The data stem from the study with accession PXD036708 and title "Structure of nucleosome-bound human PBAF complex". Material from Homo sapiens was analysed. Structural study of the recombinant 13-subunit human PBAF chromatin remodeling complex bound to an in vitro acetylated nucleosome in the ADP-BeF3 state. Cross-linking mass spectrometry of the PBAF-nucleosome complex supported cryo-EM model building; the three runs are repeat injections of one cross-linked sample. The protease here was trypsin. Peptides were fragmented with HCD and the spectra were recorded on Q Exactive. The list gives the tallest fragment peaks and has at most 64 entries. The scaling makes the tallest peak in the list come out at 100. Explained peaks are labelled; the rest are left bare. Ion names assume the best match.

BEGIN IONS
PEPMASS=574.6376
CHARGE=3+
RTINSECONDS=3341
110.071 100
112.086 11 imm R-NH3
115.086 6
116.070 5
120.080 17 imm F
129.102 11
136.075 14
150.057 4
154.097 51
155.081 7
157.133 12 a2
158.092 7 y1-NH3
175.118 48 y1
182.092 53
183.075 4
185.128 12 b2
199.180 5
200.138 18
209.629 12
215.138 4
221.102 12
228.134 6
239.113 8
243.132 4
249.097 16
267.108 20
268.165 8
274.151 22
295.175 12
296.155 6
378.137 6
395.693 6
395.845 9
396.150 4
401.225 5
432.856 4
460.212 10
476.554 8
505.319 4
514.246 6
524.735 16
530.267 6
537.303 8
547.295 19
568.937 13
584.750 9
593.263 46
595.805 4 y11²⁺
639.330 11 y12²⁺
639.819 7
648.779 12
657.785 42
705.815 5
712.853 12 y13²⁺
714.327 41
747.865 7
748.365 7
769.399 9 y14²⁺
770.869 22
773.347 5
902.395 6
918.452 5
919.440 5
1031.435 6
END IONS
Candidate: LALFSGDTGEIKSEVR (favoured)
Neutral mass: 1720.891 Da